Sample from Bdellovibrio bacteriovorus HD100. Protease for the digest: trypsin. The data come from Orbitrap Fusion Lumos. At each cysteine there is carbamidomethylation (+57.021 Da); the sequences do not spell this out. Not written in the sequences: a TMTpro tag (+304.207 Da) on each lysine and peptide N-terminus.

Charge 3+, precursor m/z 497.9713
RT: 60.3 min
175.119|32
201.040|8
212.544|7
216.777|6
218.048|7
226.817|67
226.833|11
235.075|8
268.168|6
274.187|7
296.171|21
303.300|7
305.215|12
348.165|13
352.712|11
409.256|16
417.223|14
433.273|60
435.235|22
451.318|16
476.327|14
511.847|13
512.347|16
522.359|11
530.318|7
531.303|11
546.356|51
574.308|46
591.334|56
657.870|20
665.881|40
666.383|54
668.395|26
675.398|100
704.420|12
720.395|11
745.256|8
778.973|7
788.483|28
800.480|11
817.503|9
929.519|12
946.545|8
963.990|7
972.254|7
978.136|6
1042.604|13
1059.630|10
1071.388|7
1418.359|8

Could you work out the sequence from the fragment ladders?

The precursor at m/z 497.9713, charge 3+, has a neutral mass of 1490.892 Da.

y ladder as read from the C-terminus, with water plus a proton (19.018) as the base:
y1 175.119: +156.101 = R
y ion 591.334: +416.215 = residues left unassigned
y ion 704.420: +113.086 = L/I
y ion 817.503: +113.083 = L/I
y ion 946.545: +129.042 = E
y ion 1059.630: +113.085 = L/I
Spacing between the final y ion and MH+: 432.27 = Q with the terminal +304.21

Take a proton (1.007) as the start and read the b series from the N-terminus:
b1 433.273: +432.266 = Q with the terminal +304.21
b2 546.356: +113.083 = L/I
b3 675.398: +129.042 = E
b4 788.483: +113.085 = L/I

Result: QLELL<416.215>R, incomplete where a mass is shown. I and L are not distinguished.

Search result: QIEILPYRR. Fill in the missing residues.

416.215: PYR, 416.217 by calculation
Calculated mass 1490.889 Da; observed 1490.892 Da.

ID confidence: very strong, 99%
Labelled peaks: 175.12 -> y1, 296.17 -> y4++, 305.22 -> whole tag, 352.71 -> y5++, 409.26 -> y6++, 417.22 -> internal PYR, 433.27 -> b1, 530.32 -> y8++, 546.36 -> b2, 574.31 -> y4-NH3, 591.33 -> y4, 675.40 -> b3, 704.42 -> y5, 788.48 -> b4, 800.48 -> y6-NH3, 817.50 -> y6, 929.52 -> y7-NH3, 946.55 -> y7, 1042.60 -> y8-NH3, 1059.63 -> y8